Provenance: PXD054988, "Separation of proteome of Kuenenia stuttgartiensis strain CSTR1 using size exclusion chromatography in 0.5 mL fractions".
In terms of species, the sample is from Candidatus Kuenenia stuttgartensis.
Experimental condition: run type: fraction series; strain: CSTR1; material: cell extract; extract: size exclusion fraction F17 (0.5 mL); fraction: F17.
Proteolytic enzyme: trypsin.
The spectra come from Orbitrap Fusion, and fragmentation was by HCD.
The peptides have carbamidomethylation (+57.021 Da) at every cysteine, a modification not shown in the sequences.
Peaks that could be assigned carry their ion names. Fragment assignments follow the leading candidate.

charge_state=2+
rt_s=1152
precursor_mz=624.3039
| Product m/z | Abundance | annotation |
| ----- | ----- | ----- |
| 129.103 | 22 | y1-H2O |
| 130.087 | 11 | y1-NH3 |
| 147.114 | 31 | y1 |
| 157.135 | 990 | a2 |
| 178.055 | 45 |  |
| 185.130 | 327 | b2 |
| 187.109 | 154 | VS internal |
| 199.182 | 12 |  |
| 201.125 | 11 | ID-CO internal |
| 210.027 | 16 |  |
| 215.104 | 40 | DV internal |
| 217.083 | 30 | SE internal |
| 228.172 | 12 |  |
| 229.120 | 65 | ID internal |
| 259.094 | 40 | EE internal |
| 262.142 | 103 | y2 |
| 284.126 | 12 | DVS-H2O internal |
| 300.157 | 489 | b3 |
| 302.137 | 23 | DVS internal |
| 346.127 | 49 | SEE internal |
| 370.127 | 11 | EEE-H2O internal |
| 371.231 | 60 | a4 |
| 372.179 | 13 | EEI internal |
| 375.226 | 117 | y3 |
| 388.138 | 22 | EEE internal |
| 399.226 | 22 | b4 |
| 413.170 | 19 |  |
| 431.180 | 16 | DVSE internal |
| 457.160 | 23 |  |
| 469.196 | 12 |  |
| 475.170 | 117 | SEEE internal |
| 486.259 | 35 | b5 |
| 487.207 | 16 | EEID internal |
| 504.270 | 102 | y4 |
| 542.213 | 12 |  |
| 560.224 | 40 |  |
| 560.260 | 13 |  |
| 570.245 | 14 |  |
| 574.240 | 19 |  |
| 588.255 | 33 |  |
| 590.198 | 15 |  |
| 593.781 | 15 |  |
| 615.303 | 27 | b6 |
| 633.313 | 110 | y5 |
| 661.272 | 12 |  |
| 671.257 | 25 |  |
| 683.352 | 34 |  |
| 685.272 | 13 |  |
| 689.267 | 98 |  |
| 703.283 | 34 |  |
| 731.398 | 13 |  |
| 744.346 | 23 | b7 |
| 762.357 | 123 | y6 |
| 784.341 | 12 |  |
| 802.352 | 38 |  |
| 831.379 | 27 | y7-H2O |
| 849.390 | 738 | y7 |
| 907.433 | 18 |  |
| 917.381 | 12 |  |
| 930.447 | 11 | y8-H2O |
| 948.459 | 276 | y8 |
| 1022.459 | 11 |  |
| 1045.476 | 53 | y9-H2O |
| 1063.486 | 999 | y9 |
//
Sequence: AIDVSEEEIDK
Confidence in the match: confident, 99%
Close rivals: none
Elemental formula: C52H86N12O23
Theoretical neutral mass: 1246.5929 Da
Error: +0.3 ppm
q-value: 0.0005
Protein: Trigger factor (tig, Q1PW16)
Protein positions: 133-143
Species: Kuenenia stuttgartiensis